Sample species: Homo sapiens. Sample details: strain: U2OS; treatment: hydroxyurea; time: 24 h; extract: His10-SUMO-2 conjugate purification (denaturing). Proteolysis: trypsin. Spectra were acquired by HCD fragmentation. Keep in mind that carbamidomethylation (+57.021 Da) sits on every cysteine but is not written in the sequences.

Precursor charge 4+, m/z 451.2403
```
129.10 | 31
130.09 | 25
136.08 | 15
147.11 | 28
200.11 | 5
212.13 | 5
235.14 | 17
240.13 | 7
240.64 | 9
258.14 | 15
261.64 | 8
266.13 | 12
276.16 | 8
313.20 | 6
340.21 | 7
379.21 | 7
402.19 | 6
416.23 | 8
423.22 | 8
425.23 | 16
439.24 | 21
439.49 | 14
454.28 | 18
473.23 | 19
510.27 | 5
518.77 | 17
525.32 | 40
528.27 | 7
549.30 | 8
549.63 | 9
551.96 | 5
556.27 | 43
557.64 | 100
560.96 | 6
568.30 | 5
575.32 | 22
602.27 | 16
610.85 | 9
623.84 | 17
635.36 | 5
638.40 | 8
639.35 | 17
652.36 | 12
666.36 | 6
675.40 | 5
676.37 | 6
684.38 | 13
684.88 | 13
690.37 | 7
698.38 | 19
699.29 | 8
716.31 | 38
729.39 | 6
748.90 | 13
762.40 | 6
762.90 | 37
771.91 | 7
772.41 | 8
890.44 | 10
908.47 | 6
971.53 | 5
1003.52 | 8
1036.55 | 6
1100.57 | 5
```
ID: MGRGPGPLQERSLFEK 0.99
Error: +0.9 ppm | Bonds covered: 10 of 15 | Protein: Matrin-3 (MATR3, P43243) | Location: 253-268 | Residues whose order the peaks leave open: G2-R3, Q9-L13
Peaks accounted for:
```
129.10 | 31 = y1-H2O+
130.09 | 25 = y1-NH3+
136.08 | 15 = n/a
147.11 | 28 = y1+
200.11 | 5 = n/a
212.13 | 5 = n/a
235.14 | 17 = n/a
240.13 | 7 = n/a
240.64 | 9 = n/a
258.14 | 15 = y2-H2O+
261.64 | 8 = n/a
266.13 | 12 = n/a
276.16 | 8 = y2+
313.20 | 6 = n/a
340.21 | 7 = n/a
379.21 | 7 = n/a
402.19 | 6 = b4+
416.23 | 8 = y10+++
423.22 | 8 = y3+
425.23 | 16 = n/a
439.24 | 21 = n/a
439.49 | 14 = n/a
454.28 | 18 = n/a
473.23 | 19 = n/a
510.27 | 5 = y8-NH3++
518.77 | 17 = y8++
525.32 | 40 = n/a
528.27 | 7 = a6+
549.30 | 8 = n/a
549.63 | 9 = n/a
551.96 | 5 = n/a
556.27 | 43 = b6+
557.64 | 100 = y15+++
560.96 | 6 = n/a
568.30 | 5 = n/a
575.32 | 22 = y9++
602.27 | 16 = n/a
610.85 | 9 = n/a
623.84 | 17 = y10++
635.36 | 5 = n/a
638.40 | 8 = n/a
639.35 | 17 = n/a
652.36 | 12 = y11++
666.36 | 6 = n/a
675.40 | 5 = n/a
676.37 | 6 = n/a
684.38 | 13 = n/a
684.88 | 13 = n/a
690.37 | 7 = b13++
698.38 | 19 = n/a
699.29 | 8 = n/a
716.31 | 38 = n/a
729.39 | 6 = y13++
748.90 | 13 = n/a
762.40 | 6 = n/a
762.90 | 37 = n/a
771.91 | 7 = n/a
772.41 | 8 = n/a
890.44 | 10 = n/a
908.47 | 6 = n/a
971.53 | 5 = n/a
1003.52 | 8 = n/a
1036.55 | 6 = y8+
1100.57 | 5 = n/a
```